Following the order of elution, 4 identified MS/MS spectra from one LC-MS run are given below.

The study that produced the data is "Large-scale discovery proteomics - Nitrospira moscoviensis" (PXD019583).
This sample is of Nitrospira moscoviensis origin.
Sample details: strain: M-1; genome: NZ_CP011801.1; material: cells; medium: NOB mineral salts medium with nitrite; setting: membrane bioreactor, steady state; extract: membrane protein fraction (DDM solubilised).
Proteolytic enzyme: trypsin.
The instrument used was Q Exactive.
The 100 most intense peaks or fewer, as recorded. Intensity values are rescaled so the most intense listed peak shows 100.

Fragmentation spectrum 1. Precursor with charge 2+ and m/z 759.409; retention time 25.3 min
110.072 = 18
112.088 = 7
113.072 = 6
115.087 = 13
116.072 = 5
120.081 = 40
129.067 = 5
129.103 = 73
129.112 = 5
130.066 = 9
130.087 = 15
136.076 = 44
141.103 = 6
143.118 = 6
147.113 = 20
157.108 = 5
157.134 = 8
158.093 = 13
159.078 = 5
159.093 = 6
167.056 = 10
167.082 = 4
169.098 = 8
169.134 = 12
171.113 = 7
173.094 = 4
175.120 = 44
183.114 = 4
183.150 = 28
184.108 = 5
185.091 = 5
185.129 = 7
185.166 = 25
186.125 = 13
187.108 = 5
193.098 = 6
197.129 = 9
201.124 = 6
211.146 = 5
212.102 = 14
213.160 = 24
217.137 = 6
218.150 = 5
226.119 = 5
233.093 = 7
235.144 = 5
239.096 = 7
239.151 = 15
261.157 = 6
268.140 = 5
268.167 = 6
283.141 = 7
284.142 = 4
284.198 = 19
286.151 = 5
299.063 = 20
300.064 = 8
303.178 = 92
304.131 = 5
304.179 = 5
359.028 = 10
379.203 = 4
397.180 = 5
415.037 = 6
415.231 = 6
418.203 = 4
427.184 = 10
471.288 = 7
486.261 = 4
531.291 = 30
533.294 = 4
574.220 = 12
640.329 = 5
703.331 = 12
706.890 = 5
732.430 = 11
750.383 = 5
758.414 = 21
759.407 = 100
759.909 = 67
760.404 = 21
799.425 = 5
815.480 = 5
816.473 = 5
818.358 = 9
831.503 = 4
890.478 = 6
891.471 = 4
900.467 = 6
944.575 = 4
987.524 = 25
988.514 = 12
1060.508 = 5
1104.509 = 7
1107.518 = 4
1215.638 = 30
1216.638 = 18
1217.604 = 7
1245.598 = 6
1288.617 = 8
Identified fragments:
175.120  y1
303.178  y3
418.203  y4
531.291  y5
703.331  y7
818.358  y8
213.160  b2
284.198  b3
815.480  b7
987.524  b9
1215.638  b11
157.108  y1-H2O
158.093  y1-NH3
286.151  y3-NH3
1104.509  y10-NH3
1217.604  y11-NH3
1288.617  y12-NH3
185.166  a2
759.407  p++
112.088  immonium R-NH3
120.081  immonium F
129.112  immonium R
304.179  y3 iso1
759.909  p++ iso1
1216.638  b11 iso1
ID: VLALFRDGDLDGAR
Estimated confidence: confident, 99%
Alternatives: none in contention
Mods: none; Calculated mass: 1516.7998 Da; Backbone bonds with an ion: 8 of 13; Source protein: Putative Tol-Pal system protein YbgF (Modular protein) (NITMOv2_3694, A0A0K2GGL8); Position in protein: 412-425

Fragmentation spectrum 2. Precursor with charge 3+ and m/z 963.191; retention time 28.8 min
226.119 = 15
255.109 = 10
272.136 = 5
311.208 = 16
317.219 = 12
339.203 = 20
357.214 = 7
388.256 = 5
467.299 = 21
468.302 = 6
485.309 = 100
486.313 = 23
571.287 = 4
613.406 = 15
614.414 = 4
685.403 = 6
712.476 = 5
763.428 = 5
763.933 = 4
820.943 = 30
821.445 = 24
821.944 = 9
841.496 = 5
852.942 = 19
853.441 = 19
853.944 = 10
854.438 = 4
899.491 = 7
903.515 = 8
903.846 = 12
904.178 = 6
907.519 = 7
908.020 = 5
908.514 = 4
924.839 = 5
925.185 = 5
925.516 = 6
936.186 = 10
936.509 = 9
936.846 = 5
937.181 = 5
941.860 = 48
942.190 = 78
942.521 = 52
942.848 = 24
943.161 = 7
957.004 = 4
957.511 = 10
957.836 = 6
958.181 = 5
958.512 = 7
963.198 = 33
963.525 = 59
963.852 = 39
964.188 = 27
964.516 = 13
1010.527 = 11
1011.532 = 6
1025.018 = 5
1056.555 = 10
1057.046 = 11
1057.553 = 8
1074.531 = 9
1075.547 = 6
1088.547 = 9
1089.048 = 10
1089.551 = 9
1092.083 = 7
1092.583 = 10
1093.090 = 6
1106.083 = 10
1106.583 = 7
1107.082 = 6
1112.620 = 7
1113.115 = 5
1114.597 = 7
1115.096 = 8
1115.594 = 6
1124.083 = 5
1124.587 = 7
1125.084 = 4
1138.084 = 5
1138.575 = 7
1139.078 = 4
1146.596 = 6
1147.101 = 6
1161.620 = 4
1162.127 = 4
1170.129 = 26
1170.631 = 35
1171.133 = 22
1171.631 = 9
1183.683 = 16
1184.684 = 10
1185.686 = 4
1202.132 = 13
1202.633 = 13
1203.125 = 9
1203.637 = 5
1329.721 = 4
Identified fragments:
317.219  y3
388.256  y4
485.309  y5
613.406  y6
712.476  y7
1183.683  y12
907.519  y17++
272.136  b2
1074.531  b9
852.942  b14++
1088.547  b19++
1138.084  b20++
1202.132  b21++
255.109  b2-NH3
1010.527  b9-CH4SO
941.860  p-CH4SO+++
957.511  p-NH3+++
226.119  PAG internal
339.203  PAGL internal
486.313  y5 iso1
614.414  y6 iso1
853.441  b14++ iso1
853.944  b14++ iso2
854.438  b14++ iso3
908.020  y17++ iso1
908.514  y17++ iso2
942.190  p-CH4SO+++ iso1
942.521  p-CH4SO+++ iso2
942.848  p-CH4SO+++ iso3
1011.532  b9-CH4SO iso1
1089.048  b19++ iso1
1089.551  b19++ iso2
1184.684  y12 iso1
1185.686  y12 iso2
1202.633  b21++ iso1
1203.125  b21++ iso2
1203.637  b21++ iso3
ID: DRLTINM[+15.9949]VDRVLFDSGQAQVKPAGLK
Estimated confidence: confident, 99%
Alternatives: none in contention
Mods: oxidation on M7; Calculated mass: 2886.5386 Da; Backbone bonds with an ion: 8 of 25; Source protein: OmpA-like domain-containing protein (NITMOv2_2507, A0A0K2GD97); Position in protein: 380-405

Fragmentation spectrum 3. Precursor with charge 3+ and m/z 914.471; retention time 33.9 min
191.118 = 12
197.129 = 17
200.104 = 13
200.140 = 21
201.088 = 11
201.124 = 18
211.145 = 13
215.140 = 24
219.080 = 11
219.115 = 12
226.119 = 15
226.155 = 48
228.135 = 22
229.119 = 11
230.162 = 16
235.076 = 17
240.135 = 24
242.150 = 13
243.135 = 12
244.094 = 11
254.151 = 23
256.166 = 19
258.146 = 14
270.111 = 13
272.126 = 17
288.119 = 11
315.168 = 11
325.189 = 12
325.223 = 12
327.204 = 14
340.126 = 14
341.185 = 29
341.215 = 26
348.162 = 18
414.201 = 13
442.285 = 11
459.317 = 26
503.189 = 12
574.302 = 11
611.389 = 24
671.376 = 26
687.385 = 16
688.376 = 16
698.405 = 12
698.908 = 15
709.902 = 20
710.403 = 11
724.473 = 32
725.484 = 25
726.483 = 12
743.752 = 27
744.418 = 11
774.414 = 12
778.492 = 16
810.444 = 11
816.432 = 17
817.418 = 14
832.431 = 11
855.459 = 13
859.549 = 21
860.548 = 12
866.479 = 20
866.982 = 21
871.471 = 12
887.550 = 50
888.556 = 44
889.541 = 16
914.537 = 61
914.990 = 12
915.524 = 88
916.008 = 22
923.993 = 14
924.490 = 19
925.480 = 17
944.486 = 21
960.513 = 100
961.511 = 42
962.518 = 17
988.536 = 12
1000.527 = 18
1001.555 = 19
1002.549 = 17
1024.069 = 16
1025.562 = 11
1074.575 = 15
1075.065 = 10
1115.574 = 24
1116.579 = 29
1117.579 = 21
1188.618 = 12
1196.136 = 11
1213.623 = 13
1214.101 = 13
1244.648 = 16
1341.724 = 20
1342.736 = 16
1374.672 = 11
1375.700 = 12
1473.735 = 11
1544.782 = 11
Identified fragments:
960.513  y9
1188.618  y11
1374.672  y13
1473.735  y14
1544.782  y15
256.166  b3
855.459  b9
961.511  y9 iso1
962.518  y9 iso2
ID: AIAESLAQAGADVAVADLDPGRSSETVK
Estimated confidence: probable, 90%
Alternatives: none in contention
Mods: none; Calculated mass: 2740.3879 Da; Backbone bonds with an ion: 7 of 27; Source protein: 3-oxoacyl-[acyl-carrier-protein] reductase (fabG, A0A0K2G836); Position in protein: 20-47

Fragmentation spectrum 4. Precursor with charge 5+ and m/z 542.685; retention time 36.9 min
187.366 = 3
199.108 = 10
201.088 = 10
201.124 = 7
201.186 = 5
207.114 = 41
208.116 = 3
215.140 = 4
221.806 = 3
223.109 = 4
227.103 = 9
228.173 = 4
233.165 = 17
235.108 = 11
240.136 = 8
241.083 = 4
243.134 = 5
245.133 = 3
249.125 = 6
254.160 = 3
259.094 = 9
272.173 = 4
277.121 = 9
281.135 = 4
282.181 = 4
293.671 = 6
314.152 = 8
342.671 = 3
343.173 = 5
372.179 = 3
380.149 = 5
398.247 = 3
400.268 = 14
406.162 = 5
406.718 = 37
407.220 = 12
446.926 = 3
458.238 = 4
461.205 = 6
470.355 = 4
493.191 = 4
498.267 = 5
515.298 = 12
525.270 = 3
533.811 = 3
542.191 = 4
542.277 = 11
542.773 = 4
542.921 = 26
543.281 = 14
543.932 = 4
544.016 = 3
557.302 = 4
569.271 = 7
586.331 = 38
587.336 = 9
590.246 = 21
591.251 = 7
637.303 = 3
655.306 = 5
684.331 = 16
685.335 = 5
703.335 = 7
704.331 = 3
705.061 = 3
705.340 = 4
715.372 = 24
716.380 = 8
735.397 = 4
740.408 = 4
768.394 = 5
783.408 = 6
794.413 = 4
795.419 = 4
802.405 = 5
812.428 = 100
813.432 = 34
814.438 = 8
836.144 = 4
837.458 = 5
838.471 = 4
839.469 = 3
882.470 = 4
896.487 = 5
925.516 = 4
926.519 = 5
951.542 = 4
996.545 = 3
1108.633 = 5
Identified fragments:
400.268  y3
515.298  y4
586.331  y5
293.671  y5++
715.372  y6
812.428  y7
406.718  y7++
925.516  y8
498.267  y12+++
201.088  b2
794.413  y7-H2O
951.542  y16-H2O++
199.108  PE-CO internal
207.114  SF-CO internal
215.140  EI-CO internal
227.103  PE internal
228.173  VK internal
235.108  SF internal
241.083  EE-H2O internal
243.134  EI internal
249.125  FE-CO internal
254.160  RP internal
259.094  EE internal
277.121  FE internal
343.173  ADR internal
372.179  EEI internal
380.149  SYE internal
406.162  FEE internal
461.205  PSFE internal
493.191  SFEE internal
569.271  PEADR internal
590.246  PSFEE internal
703.335  PSFEEI internal
208.116  SF-CO internal iso1
407.220  y7++ iso1
587.336  y5 iso1
591.251  PSFEE internal iso1
716.380  y6 iso1
795.419  y7-H2O iso1
813.432  y7 iso1
814.438  y7 iso2
ID: EAPSFEEIVKSYEKFIPEADRPK
Estimated confidence: probable, 90%
Alternatives: none in contention
Mods: none; Calculated mass: 2708.3697 Da; Backbone bonds with an ion: 8 of 22; Source protein: Putative dihem cytochrome c (NITMOv2_3642, A0A0K2GGR8); Position in protein: 286-308